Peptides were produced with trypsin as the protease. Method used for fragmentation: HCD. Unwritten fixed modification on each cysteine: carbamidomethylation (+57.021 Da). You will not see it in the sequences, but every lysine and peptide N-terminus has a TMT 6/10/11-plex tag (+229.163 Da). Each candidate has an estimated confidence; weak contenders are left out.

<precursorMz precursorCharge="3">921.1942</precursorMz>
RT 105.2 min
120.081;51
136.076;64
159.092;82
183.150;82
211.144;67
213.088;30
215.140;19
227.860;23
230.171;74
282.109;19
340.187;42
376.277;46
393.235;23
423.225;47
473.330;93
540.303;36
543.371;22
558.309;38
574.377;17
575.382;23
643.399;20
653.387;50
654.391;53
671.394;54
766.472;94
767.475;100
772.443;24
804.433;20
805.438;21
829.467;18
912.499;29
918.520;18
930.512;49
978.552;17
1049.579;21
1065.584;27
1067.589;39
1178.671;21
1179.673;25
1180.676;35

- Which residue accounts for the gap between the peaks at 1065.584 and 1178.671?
  The gap is 113.087, which matches leucine or isoleucine (L/I), residue mass 113.084.

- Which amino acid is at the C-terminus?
  Lysine, symbol K.

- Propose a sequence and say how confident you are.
  YFILPDSLPLETLLIDDTPK (99%)

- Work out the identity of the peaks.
  b4 766.47
y2 473.33
whole tag 230.17
imm(Y) 136.08
y4-H2O 671.39
imm(F) 120.08
b3 653.39
y1 376.28
int PLE 340.19
b2 540.30
b8+2i 1180.68
b7 1065.58
b8+i 1179.67
b1 393.24
b8 1178.67
y5 804.43
y3 574.38
b6 978.55

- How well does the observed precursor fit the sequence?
  Error 0.0 ppm vs. calculated m/z 921.1942.

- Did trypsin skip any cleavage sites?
  None present.